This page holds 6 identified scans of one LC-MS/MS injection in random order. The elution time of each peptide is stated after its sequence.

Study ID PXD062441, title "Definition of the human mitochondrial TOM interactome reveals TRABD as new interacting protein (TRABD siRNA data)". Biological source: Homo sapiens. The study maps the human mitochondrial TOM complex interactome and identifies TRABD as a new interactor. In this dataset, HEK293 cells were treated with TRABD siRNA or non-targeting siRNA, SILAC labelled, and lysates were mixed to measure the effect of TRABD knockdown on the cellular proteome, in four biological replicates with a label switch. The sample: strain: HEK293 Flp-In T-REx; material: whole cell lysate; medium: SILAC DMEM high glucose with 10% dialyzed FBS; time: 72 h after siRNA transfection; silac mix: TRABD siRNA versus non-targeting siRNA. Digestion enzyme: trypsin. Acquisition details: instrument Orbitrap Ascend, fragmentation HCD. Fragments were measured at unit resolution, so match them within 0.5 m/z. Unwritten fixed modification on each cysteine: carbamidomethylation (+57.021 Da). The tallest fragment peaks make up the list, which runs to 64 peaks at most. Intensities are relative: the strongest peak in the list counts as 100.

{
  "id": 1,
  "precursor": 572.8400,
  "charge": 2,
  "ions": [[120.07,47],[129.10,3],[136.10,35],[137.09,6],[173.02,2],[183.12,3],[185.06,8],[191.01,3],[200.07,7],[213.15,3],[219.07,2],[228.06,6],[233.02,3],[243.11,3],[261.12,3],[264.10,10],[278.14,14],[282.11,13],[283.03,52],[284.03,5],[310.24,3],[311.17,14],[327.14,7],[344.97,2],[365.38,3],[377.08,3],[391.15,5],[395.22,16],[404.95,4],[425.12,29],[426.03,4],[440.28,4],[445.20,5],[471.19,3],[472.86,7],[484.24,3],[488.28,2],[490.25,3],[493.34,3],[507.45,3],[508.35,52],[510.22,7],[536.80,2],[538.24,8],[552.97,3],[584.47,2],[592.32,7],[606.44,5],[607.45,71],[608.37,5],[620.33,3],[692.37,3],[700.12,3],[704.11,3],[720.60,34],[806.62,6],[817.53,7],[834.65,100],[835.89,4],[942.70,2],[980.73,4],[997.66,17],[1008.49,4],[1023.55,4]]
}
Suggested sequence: FYNLVLLPR(+10.01) [very strong]
Peak identities: immonium Y (136.10) | y1 (185.06) | y2-H2O (264.10) | y2 (282.11) | a2 (283.03) | b2 (311.17) | y3 (395.22) | b3 (425.12) | b3 13C (426.03) | y4 (508.35) | b4 (538.24) | y5 (607.45) | y5 13C (608.37) | b5-NH3 (620.33) | y6 (720.60) | y7-NH3 (817.53) | y7 (834.65) | y8 (997.66)
RT (min): 64.3

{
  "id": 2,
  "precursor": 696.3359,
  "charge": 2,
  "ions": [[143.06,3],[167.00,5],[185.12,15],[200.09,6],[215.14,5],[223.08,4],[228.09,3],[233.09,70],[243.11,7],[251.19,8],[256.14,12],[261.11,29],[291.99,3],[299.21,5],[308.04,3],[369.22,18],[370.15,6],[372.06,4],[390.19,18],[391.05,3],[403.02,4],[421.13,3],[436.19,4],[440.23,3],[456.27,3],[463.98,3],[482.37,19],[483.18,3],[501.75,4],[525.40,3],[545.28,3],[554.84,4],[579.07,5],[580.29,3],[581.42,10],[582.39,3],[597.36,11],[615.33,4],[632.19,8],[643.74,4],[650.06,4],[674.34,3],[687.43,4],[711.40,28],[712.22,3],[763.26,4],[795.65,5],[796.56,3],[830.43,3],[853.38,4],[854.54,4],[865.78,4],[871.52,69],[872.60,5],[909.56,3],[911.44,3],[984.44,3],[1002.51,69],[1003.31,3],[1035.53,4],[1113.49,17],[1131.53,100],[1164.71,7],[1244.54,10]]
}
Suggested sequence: FLEMCNDLLAR(+10.01) [very strong]
Peak identities: y1 (185.12) | a2 (233.09) | b2-H2O (243.11) | y2 (256.14) | b2 (261.11) | y5^2 (299.21) | y3 (369.22) | y3 13C (370.15) | b3 (390.19) | b3 13C (391.05) | y7^2 (436.19) | y4 (482.37) | y4 13C (483.18) | y8^2 (501.75) | y5 (597.36) | prec-H2O^2 (687.43) | y6 (711.40) | y6 13C (712.22) | y7-H2O (853.38) | y7 (871.52) | y7 13C (872.60) | y8-H2O (984.44) | y8 (1002.51) | y9-H2O (1113.49) | y9 (1131.53) | y10 (1244.54)
RT (min): 58.9

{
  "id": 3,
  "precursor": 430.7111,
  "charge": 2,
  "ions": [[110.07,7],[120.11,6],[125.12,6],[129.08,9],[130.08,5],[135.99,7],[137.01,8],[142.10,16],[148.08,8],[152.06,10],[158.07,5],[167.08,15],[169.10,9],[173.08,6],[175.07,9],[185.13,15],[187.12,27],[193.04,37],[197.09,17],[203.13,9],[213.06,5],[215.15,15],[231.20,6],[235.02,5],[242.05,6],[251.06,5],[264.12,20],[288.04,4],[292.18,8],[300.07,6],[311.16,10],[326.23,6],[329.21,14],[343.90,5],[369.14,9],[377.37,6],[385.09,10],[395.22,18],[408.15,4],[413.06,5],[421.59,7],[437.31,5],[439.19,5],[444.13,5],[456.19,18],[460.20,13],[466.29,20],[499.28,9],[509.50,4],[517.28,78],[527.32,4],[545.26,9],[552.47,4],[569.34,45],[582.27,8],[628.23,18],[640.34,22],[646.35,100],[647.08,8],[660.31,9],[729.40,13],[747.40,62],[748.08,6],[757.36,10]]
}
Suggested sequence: LTEGMSGR(+10.01) [very strong]
Peak identities: y1-H2O (167.08) | y1 (185.13) | a2 (187.12) | b2-H2O (197.09) | b2 (215.15) | y2 (242.05) | y3-H2O (311.16) | b3-H2O (326.23) | y3 (329.21) | y4 (460.20) | y5-H2O (499.28) | y5 (517.28) | y6 (646.35) | y7-H2O (729.40) | y7 (747.40)
RT (min): 15.9

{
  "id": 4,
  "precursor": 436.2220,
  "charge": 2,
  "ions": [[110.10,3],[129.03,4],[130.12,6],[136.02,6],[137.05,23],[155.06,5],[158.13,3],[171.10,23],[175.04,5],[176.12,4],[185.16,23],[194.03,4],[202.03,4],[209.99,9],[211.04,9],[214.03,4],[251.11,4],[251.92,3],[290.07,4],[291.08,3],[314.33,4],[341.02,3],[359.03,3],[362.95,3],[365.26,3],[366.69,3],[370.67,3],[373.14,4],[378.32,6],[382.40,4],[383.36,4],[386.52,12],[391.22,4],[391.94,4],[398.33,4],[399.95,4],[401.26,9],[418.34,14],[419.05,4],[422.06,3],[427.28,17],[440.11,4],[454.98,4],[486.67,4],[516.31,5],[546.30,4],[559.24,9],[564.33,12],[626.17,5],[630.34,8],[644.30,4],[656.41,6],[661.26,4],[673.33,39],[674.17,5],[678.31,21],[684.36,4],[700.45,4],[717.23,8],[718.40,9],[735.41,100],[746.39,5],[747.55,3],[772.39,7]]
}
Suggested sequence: K(+8.01)GNYSER(+10.01) [very strong]
Peak identities: y1 (185.16) | y2 (314.33) | y3 (401.26) | prec-H2O^2 (427.28) | y4-H2O (546.30) | y4 (564.33) | y5 (678.31) | y6-NH3 (718.40) | y6 (735.41)
RT (min): 9.7

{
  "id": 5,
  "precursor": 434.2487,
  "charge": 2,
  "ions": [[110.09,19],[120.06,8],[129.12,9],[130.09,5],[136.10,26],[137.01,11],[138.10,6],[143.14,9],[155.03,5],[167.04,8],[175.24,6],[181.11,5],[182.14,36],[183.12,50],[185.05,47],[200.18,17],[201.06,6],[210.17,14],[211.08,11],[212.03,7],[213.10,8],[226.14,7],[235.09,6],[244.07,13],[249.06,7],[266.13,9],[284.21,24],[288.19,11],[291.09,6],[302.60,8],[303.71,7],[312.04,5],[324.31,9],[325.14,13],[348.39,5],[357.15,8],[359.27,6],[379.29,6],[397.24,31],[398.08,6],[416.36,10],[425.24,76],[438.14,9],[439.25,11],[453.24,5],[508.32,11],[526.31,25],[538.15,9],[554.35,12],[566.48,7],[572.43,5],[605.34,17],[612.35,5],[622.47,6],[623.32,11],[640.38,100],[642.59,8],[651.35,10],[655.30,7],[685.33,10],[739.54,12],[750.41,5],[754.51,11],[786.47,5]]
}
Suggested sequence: QVNELVR(+10.01) [very strong]
Peak identities: y1-H2O (167.04) | y1 (185.05) | a2 (200.18) | b2-H2O (210.17) | y2-H2O (266.13) | y2 (284.21) | b3-NH3 (325.14) | y3-H2O (379.29) | y3 (397.24) | y3 13C (398.08) | prec-H2O^2 (425.24) | b4-H2O (453.24) | y4-H2O (508.32) | y4 (526.31) | y5-NH3 (623.32) | y5 (640.38) | y6 (739.54)
RT (min): 22.2

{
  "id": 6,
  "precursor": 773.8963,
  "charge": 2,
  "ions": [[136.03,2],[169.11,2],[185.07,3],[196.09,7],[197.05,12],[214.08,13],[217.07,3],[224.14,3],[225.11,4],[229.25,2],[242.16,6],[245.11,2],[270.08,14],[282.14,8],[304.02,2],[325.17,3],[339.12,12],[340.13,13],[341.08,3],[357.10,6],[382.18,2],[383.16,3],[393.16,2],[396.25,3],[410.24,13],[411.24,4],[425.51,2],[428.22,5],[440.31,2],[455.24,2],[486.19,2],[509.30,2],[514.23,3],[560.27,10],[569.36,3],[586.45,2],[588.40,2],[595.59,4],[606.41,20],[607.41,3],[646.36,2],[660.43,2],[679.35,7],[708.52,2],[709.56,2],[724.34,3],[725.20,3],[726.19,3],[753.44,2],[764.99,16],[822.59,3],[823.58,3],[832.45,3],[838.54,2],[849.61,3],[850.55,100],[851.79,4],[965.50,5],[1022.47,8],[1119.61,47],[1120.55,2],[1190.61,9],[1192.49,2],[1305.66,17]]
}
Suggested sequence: QIDAPGDPFPLNPR(+10.01) [very strong]
Peak identities: y1 (185.07) | a2 (214.08) | b2-H2O (224.14) | b2-NH3 (225.11) | b2 (242.16) | y2 (282.14) | b3-H2O (339.12) | b3-NH3 (340.13) | b3 (357.10) | y3 (396.25) | b4-H2O (410.24) | b4 (428.22) | y4 (509.30) | y10^2 (560.27) | y5-H2O (588.40) | y5 (606.41) | y5 13C (607.41) | b7-H2O (679.35) | y6 (753.44) | prec-H2O^2 (764.99) | y7-H2O (832.45) | y7 (850.55) | y8 (965.50) | y9 (1022.47) | y10 (1119.61) | y10 13C (1120.55) | y11 (1190.61) | y12 (1305.66)
RT (min): 55.7